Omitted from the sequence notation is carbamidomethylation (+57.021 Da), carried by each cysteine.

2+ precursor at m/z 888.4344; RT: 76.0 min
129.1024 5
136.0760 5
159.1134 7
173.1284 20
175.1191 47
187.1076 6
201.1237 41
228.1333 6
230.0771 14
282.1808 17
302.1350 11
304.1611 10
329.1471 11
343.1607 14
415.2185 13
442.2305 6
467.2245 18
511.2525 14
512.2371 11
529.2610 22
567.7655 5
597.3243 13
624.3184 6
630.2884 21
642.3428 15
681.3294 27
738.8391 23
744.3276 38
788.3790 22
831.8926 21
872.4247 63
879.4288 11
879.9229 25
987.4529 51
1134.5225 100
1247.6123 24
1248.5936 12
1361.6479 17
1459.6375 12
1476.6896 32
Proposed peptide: LSVDNLFDKNYYER 0.99
Mods: none
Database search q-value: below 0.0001
From protein: TonB-dependent receptor (Pden_2610, A1B5A3)
Taxon: Paracoccus denitrificans
Precursor neutral mass: 1774.854 Da
Order taken from the database: none
Fragment assignments: immonium Y (136.0760) | internal-SV-28 (159.1134) | a2 (173.1284) | y1 (175.1191) | internal-SV (187.1076) | b2 (201.1237) | internal-NL (228.1333) | internal-DN (230.0771) | b3-18 (282.1808) | internal-SVD (302.1350) | y2 (304.1611) | internal-VDN (329.1471) | internal-DNL (343.1607) | b4 (415.2185) | internal-VDNL (442.2305) | y3 (467.2245) | b5-18 (511.2525) | b5-17 (512.2371) | b5 (529.2610) | y8^2 (567.7655) | y4 (630.2884) | b6 (642.3428) | y10^2 (681.3294) | y11^2 (738.8391) | y5 (744.3276) | y12^2 (788.3790) | y13^2 (831.8926) | y6 (872.4247) | p-18^2 (879.4288) | p-17^2 (879.9229) | y7 (987.4529) | y8 (1134.5225) | y9 (1247.6123) | y10 (1361.6479) | y11-17 (1459.6375) | y11 (1476.6896)

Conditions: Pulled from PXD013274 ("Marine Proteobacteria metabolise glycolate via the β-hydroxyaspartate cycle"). The sample was obtained from Paracoccus denitrificans PD1222. Sample conditions: strain: PD1222; material: cells; time: mid-exponential phase; extract: SDS lysate, tryptic peptides (SP3). For digestion, trypsin was used. What were the spectra measured on? Q Exactive.